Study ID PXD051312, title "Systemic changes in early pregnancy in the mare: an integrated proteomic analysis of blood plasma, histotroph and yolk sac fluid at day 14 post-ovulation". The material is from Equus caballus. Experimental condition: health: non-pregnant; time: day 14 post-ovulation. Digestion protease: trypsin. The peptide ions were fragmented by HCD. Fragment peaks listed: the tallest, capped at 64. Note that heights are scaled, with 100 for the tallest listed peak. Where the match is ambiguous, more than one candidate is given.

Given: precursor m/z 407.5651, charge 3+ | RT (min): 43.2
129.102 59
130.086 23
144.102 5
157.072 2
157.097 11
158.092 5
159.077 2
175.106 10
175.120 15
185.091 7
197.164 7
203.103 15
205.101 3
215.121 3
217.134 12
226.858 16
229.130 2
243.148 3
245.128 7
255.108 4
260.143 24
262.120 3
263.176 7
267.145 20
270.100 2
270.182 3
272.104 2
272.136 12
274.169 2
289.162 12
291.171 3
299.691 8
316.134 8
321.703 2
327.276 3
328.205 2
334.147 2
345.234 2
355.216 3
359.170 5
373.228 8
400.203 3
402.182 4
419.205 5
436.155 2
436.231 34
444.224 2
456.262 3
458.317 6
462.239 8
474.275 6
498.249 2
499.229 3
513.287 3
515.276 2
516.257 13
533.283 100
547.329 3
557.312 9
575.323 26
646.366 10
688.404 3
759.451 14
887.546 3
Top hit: TTMKIIPFNR
Confidence: confident, 99%
Modified residues: none; Bonds covered: 8 of 9; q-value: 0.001; Precursor neutral mass: 1219.673 Da
Annotated peaks: {"y4": 533.283, "y3": 436.231, "b5": 575.323, "int. MK": 260.143, "y4++": 267.145, "y1": 175.120, "b2": 203.103, "y6": 759.451, "y4-NH3": 516.257, "y2-NH3": 272.136, "y2": 289.162, "int. PF-CO": 217.134, "y5": 646.366, "a2": 175.106, "b5-H2O": 557.312, "int. MKI": 373.228, "b4": 462.239, "b3-H2O": 316.134, "int. PF": 245.128, "b2-H2O": 185.091, "int. TMKI": 474.275, "y3-NH3": 419.205, "int. PFN": 359.170, "y1-NH3": 158.092, "y7": 887.546, "a5": 547.329, "b6": 688.404, "int. FN": 262.120, "b4-H2O": 444.224, "b9-NH3++": 515.276}